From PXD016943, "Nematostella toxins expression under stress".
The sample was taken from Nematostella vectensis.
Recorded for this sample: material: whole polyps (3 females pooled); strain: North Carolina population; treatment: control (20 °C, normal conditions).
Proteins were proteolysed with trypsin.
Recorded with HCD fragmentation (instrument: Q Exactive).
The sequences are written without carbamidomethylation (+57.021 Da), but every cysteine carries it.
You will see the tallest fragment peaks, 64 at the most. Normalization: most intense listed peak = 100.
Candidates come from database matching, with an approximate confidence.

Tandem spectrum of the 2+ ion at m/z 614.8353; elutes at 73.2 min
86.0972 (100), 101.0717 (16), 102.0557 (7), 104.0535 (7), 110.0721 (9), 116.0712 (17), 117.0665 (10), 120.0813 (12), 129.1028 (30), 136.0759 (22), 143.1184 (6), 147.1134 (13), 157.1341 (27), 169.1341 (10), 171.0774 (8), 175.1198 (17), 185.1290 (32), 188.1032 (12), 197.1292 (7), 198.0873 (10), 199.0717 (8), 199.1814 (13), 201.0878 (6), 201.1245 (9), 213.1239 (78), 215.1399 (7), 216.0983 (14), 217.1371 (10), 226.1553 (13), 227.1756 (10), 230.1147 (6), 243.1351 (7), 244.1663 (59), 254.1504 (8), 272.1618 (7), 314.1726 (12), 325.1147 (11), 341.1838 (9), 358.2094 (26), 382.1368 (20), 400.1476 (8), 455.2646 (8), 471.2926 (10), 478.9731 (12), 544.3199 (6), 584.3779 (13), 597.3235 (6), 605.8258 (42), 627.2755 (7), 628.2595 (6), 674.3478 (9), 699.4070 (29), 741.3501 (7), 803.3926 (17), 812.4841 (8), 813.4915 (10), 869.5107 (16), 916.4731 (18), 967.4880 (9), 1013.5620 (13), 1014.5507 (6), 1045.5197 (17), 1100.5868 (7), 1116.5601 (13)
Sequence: QSGSGLDLINPK (99%)
PTMs: none
Chemical formula: C52H89N15O19
Calculated monoisotopic mass: 1227.6459 Da
Bonds covered: 10 of 11
Protein: Copine-3 (NEMVEDRAFT_v1g168144, A7S9X6)
Taxon: Nematostella vectensis
Precursor neutral mass: 1227.656 Da
Order not shown by the fragments: G3-S4
Labelled peaks:
147.11 y1
244.17 y2
358.21 y3
471.29 y4
584.38 y5
699.41 y6
812.48 y7
869.51 y8
1013.56 y10
1100.59 y11
216.10 b2
129.10 y1-H2O
226.16 y2-H2O
341.18 y3-NH3
198.09 b2-H2O
199.07 b2-NH3
400.15 b5-NH3
627.28 b7-H2O
628.26 b7-NH3
741.35 b8-NH3
967.49 b10-H2O
101.07 a1
188.10 a2
605.83 precursor-H2O^2
199.18 internal LI-CO
227.18 internal LI
86.10 imm. L/I